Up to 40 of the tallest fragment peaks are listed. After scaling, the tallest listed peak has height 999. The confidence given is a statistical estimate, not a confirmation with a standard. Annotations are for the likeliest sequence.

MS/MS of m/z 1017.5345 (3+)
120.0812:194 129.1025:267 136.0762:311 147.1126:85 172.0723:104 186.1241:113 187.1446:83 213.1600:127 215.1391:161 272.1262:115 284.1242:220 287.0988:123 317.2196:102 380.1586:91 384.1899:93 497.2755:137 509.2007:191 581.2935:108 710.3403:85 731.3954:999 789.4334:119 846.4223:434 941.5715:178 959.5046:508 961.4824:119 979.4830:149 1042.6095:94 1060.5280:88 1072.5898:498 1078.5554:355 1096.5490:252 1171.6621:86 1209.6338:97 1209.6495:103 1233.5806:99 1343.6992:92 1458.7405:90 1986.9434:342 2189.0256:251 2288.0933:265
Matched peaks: [(147.1126, "y(1)"), (731.3954, "y(7)"), (846.4223, "y(8)"), (959.5046, "y(9)"), (1072.5898, "y(10)"), (1171.6621, "y(11)"), (1343.6992, "y(13)"), (1209.6495, "b(13)"), (129.1025, "y(1)-H2O"), (384.1899, "b(5)-H2O"), (497.2755, "b(6)-H2O"), (979.4830, "b(11)-H2O"), (1078.5554, "b(12)-H2O"), (172.0723, "int. NG"), (187.1446, "int. TI-CO"), (213.1600, "int. VI"), (215.1391, "int. TI"), (272.1262, "int. VDG"), (287.0988, "int. NGD")]
Leading candidate: AATGTIQN[Ammonia-loss]GVTVIVDGINGDVIIDPSAETVK (very low); else AATGTIQ[Ammonia-loss]NGVTVIVDGINGDVIIDPSAETVK (very low)
Observed mass: 3049.582 Da

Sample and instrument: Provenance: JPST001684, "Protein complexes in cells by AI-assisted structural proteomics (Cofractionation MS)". The sample was obtained from Bacillus subtilis subsp. subtilis str. 168. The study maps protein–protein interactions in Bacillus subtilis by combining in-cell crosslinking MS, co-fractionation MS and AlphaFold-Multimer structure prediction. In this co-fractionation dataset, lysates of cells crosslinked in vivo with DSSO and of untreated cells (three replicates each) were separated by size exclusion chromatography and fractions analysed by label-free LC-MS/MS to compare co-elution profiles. Sample conditions: strain: 168. Proteins were cut into peptides with trypsin. Instrument = Q Exactive.